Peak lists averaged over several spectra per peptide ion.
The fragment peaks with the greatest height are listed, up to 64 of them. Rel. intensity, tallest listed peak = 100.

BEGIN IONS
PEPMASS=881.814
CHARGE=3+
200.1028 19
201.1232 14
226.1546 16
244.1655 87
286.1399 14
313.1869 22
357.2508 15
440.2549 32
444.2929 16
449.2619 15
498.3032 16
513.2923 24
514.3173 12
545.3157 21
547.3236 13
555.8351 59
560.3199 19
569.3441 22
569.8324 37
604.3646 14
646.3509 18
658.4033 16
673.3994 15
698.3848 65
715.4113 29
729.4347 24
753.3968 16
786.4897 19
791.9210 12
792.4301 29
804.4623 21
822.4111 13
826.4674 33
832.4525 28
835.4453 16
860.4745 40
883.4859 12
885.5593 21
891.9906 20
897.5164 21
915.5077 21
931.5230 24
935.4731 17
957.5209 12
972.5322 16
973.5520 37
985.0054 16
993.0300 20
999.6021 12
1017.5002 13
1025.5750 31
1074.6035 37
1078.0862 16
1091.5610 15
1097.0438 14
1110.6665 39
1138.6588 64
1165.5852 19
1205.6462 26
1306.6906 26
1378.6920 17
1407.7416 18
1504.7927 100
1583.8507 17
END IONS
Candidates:
  VRELAEKAQ[+0.9840]LPTTMTLMALGMLPK, probability 99%
Modifications: deamidation on Q9
Calculated mass: 2642.4209 Da
Backbone bonds with an ion: 16 of 23
From protein: Acetolactate synthase isozyme 1 large subunit (ilvB, P08142)
Position in protein: 229-252
Order not fixed by the main ion series: V1-L4, K7-A8, Q9-L10, G20-M21, P23-K24
Ions assigned:
| m/z | ion |
|---|---|
| 226.1546 | y2-H2O |
| 244.1655 | y2 |
| 357.2508 | y3 |
| 440.2549 | b8-H2O++ |
| 449.2619 | b8++ |
| 498.3032 | b4 |
| 545.3157 | y5 |
| 569.3441 | b5 |
| 658.4033 | y6 |
| 698.3848 | b6 |
| 729.4347 | y7 |
| 860.4745 | y8 |
| 883.4859 | b16-H2O++ |
| 897.5164 | b8 |
| 973.5520 | y9 |
| 985.0054 | b18-NH3++ |
| 1074.6035 | y10 |
| 1205.6462 | y11 |
| 1306.6906 | y12 |
| 1407.7416 | y13 |
| 1504.7927 | y14 |

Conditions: The sample material stems from Escherichia coli. The method of fragmentation was HCD.